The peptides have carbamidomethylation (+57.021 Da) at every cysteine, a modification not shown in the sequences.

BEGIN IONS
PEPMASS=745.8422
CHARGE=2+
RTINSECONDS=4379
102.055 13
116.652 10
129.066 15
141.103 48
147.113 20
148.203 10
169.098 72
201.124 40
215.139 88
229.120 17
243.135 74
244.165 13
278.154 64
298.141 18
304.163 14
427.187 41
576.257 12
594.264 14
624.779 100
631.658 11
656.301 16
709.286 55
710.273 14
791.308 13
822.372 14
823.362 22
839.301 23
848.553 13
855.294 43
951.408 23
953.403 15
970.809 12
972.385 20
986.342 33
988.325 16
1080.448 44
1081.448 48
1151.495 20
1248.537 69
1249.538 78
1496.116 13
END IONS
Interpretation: IEPAEELN[+0.9840]SNDMK
Conf.: 0.95
Monoisotopic mass: 1489.6606 Da
Mass error: +6.2 ppm
Backbone bonds with an ion: 9 of 12
Source protein: Proliferation marker protein Ki-67 (MKI67, P46013)
Precursor neutral mass: 1489.670 Da
Peak labels:
102.055,E immonium
141.103,int PA-CO
147.113,y1
169.098,int PA
201.124,int LN[+0.9840]-CO
215.139,a2
229.120,int LN[+0.9840]
243.135,b2
278.154,y2
298.141,int EPA
427.187,int EPAE
576.257,y10(2+)
594.264,y5
624.779,y11(2+)
709.286,y6
822.372,y7
951.408,y8
1080.448,y9
1081.448,y9 13C
1151.495,y10
1248.537,y11
1249.538,y11 13C

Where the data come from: Origin (species): Homo sapiens. Sample details: material: cell line. The sample was digested using trypsin. The technique used to fragment the peptides was HCD.